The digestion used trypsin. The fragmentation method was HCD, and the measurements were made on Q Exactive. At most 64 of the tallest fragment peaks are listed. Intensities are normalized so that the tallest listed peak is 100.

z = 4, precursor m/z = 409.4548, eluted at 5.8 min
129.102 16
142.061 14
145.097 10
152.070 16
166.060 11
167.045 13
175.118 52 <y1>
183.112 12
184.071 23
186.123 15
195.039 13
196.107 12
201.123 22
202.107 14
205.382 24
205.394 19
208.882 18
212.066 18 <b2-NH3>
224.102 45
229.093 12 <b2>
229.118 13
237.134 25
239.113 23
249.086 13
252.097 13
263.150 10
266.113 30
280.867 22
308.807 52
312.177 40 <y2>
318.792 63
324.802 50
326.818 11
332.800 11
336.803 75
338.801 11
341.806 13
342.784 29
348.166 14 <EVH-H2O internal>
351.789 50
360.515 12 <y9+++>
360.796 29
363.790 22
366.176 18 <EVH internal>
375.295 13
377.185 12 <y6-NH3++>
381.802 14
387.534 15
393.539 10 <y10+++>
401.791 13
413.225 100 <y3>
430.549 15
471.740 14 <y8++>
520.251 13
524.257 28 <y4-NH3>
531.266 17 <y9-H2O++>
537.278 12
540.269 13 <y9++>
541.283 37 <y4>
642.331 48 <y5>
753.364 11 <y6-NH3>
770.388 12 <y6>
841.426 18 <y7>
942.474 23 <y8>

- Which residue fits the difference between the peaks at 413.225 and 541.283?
  Peak-to-peak difference 128.058; matches glutamine (Q), residue mass 128.059.

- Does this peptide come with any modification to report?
  Modifications to report: none.

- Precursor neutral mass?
  1633.790 Da; that is (m/z − 1.00728) times 4.

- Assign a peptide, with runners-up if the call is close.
  NNVEVHTAQTQTHR
Certainty: very high, 99%

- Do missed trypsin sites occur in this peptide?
  There are none.

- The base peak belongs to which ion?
  What appears at m/z 413.225 is y3, namely the last 3 residues (THR), charge 1+.

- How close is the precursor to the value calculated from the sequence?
  Taking 409.4553 as the calculated m/z, the error equals -1.2 ppm.

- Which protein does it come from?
  Immunoglobulin heavy constant gamma 2A (Ighg2a, P01865), residues 162 to 175 (not unique: other genes encoding it, 9).